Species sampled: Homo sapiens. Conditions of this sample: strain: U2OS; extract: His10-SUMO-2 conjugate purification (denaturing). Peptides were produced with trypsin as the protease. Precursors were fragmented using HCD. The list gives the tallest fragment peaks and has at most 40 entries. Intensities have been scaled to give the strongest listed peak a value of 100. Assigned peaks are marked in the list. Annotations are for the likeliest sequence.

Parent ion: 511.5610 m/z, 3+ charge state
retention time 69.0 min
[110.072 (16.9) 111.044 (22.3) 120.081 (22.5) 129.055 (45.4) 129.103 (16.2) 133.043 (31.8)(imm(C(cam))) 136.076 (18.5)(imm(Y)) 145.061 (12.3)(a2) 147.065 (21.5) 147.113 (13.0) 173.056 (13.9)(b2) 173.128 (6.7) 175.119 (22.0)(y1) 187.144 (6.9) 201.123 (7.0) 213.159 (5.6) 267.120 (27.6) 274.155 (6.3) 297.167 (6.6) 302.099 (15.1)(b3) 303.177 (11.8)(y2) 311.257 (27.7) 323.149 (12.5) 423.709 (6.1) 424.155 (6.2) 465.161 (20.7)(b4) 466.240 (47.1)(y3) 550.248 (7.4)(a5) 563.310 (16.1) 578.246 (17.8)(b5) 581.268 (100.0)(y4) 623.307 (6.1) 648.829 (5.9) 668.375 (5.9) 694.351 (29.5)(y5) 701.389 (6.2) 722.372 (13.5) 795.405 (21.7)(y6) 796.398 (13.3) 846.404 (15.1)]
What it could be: {"N[Deamidated]GEYLC[Carbamidomethyl]TLDYQR": "99%"}
Modified residues: deamidation on N1 and carbamidomethylation on C6
Elemental formula: C65H97N17O24S
Monoisotopic mass: 1531.6613 Da
Intensity explained: 51%
Bonds covered: 10 of 11
Protein: Actin-binding LIM protein 1 (ABLIM1, O14639)
Location: 141-152
Precursor neutral mass: 1531.661 Da
Order not fixed by the main ion series: N1-G2